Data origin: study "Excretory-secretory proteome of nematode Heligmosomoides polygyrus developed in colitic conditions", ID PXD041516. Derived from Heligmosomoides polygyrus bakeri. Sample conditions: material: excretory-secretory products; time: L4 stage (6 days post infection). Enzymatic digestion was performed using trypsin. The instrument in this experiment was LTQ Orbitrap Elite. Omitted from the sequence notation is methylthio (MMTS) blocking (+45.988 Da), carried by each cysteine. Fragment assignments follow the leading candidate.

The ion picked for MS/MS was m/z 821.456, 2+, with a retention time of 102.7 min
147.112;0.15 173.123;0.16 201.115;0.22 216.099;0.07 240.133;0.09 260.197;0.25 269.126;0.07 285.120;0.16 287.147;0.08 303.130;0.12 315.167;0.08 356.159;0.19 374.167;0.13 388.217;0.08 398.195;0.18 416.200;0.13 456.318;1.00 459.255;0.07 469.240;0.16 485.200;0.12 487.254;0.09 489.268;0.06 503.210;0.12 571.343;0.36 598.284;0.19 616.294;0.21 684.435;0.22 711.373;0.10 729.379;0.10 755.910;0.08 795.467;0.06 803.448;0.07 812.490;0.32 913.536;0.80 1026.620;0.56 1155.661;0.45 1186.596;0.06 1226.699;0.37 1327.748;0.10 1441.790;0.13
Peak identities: {"147.11": "y1 +K", "260.20": "y2 +L", "456.32": "y4 +PV", "571.34": "y5 +D", "684.44": "y6 +I", "812.49": "y7 +Q", "913.54": "y8 +T", "1026.62": "y9 +L", "1155.66": "y10 +E", "1226.70": "y11 +A", "1327.75": "y12 +T", "1441.79": "y14 +GG", "315.17": "b4", "487.25": "b6 +TA", "616.29": "b7 +E", "729.38": "b8 +L", "1186.60": "b12", "795.47": "y7-NH3", "755.91": "y15-H2O++", "240.13": "b3-H2O", "469.24": "b6-H2O", "598.28": "b7-H2O", "711.37": "b8-H2O", "459.26": "a6", "216.10": "internal GGT", "303.13": "internal SGGT"}
Proposed sequence: LSGGTAELTQIDPVLK
Conf.: almost certain
Other contenders: nothing close
Molecular formula: C72H124N18O25; Calculated mass: 1640.8985 Da; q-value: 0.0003; Organism: Heligmosomoides polygyrus; Order not shown by the fragments: L1-S2, P13-V14